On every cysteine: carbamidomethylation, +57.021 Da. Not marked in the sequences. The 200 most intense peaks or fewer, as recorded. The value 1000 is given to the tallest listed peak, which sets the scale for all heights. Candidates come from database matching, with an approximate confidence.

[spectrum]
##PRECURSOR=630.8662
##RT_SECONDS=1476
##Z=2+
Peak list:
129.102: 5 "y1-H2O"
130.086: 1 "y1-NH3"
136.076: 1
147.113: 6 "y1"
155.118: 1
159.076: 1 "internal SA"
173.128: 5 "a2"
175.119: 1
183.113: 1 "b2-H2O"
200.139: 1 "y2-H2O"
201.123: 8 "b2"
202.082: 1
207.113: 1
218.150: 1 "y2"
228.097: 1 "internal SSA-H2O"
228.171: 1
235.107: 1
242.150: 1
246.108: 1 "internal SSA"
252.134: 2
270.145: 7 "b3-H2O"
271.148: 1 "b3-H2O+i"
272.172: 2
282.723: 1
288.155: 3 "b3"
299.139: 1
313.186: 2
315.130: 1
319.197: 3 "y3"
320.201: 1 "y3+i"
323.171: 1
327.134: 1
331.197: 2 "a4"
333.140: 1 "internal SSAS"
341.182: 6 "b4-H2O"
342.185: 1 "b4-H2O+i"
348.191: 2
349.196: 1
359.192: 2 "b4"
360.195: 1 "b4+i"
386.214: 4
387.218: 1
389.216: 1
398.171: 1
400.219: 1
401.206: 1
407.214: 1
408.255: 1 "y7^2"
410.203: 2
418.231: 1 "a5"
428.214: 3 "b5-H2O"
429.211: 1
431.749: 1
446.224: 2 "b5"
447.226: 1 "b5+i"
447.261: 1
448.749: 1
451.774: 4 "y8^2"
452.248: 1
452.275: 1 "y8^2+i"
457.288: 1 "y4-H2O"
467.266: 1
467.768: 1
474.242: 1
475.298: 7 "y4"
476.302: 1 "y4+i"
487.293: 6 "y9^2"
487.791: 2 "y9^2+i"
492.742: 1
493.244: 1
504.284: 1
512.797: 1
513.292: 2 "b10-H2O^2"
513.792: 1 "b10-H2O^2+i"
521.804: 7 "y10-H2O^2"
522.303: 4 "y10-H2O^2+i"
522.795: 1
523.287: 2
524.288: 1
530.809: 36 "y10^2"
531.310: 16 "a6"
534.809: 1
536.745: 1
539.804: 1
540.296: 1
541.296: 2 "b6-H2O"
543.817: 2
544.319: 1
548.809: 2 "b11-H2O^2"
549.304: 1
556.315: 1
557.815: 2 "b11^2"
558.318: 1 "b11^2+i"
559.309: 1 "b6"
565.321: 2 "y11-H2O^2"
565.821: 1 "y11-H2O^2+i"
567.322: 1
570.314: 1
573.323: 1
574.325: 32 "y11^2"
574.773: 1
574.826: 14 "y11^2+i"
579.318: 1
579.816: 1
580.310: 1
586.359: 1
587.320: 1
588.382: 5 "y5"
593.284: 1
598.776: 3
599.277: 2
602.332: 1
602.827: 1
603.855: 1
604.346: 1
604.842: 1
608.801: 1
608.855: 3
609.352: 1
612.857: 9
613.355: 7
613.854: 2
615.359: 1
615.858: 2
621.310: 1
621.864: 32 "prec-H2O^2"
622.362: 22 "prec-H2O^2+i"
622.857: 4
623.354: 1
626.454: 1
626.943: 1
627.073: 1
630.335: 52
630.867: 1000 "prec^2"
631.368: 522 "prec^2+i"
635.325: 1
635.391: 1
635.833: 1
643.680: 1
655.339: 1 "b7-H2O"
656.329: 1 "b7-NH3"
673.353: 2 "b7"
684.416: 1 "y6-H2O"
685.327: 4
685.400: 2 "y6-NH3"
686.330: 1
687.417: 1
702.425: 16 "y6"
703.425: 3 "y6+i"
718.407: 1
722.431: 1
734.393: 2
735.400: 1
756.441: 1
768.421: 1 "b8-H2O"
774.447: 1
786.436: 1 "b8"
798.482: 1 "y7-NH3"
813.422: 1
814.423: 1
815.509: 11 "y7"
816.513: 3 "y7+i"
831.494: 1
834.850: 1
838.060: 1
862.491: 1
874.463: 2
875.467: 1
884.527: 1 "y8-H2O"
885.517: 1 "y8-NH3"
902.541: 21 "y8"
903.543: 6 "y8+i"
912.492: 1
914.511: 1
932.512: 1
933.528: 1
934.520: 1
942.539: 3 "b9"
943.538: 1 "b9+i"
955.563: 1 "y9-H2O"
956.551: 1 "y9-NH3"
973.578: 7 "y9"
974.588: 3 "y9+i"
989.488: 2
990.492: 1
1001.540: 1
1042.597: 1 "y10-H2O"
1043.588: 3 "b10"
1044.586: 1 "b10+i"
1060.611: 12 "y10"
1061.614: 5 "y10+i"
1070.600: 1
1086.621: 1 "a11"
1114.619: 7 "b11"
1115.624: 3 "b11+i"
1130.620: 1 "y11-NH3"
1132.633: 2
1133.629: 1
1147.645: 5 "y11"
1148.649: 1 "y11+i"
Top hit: LSSASLNIRTAK
ID confidence: 99%
Close rivals: none in contention
Modified residues: none | Formula: C53H97N17O18 | Calculated mass: 1259.7197 Da | Precursor neutral mass: 1259.718 Da | Order not fixed by the main ion series: none

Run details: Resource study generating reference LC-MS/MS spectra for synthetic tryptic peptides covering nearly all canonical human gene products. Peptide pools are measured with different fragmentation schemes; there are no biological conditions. Experimental condition: run type: standard. Fragmentation was done with HCD. The sample consists of synthetic peptides.